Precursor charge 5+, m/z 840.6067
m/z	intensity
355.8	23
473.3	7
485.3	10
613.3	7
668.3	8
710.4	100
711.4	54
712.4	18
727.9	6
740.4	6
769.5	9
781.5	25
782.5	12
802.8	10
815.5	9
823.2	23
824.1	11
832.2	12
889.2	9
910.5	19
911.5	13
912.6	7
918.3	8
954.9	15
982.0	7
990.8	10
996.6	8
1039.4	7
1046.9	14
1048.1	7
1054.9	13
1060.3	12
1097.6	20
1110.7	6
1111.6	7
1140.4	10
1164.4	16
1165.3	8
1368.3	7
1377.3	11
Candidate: NPFNKPNIETGENHN[Deamidated]GQSISNENDVKPISIEAPQFYR - 0.40 or NPFNKPNIETGEN[Deamidated]HNGQSISNENDVKPISIEAPQFYR - 0.10 or NPFNKPNIETGENHNGQ[Deamidated]SISNENDVKPISIEAPQFYR - 0.05 or NPFNKPN[Deamidated]IETGENHNGQSISNENDVKPISIEAPQFYR - 0.05
Localization is not certain.
Precursor neutral mass: 4197.997 Da
Labelled peaks under the best match:
355.8	23	y5++
473.3	7	b4+
485.3	10	y3+
613.3	7	y4+
668.3	8	?
710.4	100	y5+
711.4	54	y5+ isotope
712.4	18	?
727.9	6	?
740.4	6	?
769.5	9	?
781.5	25	y6+
782.5	12	y6+ isotope
802.8	10	?
815.5	9	?
823.2	23	?
824.1	11	?
832.2	12	y14++
889.2	9	y15++
910.5	19	y7+
911.5	13	y7+ isotope
912.6	7	?
918.3	8	?
954.9	15	?
982.0	7	?
990.8	10	b18++
996.6	8	y26+++
1039.4	7	?
1046.9	14	b19++
1048.1	7	?
1054.9	13	?
1060.3	12	?
1097.6	20	b30+++
1110.7	6	?
1111.6	7	?
1140.4	10	b31+++
1164.4	16	?
1165.3	8	?
1368.3	7	?
1377.3	11	?

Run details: The sample was prepared from Saccharomyces cerevisiae. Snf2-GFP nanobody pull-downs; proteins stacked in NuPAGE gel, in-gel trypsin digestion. Proteolytic enzyme: trypsin. The instrument in this experiment was Orbitrap Fusion. The fragment scans are low resolution (about ±0.5 m/z).